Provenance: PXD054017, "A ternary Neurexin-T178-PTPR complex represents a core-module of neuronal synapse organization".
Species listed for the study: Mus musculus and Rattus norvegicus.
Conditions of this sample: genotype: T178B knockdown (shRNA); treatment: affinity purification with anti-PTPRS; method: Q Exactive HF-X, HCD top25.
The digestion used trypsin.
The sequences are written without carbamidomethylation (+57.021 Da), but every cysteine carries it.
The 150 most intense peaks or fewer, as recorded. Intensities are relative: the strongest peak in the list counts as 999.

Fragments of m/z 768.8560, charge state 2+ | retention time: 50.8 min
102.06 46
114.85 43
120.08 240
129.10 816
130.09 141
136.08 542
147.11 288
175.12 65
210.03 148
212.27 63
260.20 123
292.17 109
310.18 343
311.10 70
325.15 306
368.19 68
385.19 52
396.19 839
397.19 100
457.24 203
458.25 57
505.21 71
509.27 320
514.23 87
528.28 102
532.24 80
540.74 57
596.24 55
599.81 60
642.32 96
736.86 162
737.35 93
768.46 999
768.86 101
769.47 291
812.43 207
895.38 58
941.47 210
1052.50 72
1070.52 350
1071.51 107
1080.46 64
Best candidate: (fo)-M(ox)YKEEGLNAFYK, probability 90%
Modified residues: formylation on the N-terminus and oxidation on M1
Chemical formula: C70H101N15O22S
Calculated monoisotopic mass: 1535.6966 Da
Error: +0.5 ppm
Backbone bonds with an ion: 9 of 11
Measured neutral mass: 1535.697 Da
Order not shown by the fragments: M1-Y2, G6-L7
Interpreted peaks:
147.11	y1+
310.18	y2+
457.24	y3+
528.28	y4+
642.32	y5+
812.43	y7+
941.47	y8+
1070.52	y9+
599.81	y10++
596.24	b4+
895.38	b7+
505.21	b8++
1080.46	b9+
540.74	b9++
129.10	y1-H2O+
130.09	y1-NH3+
292.17	y2-H2O+
1052.50	y9-H2O+
532.24	b4-CH4SO+
311.10	a2+
736.86	prec-CH4SO++
768.86	prec++
102.06	E immonium
120.08	F immonium
136.08	Y immonium
458.25	y3+ M+1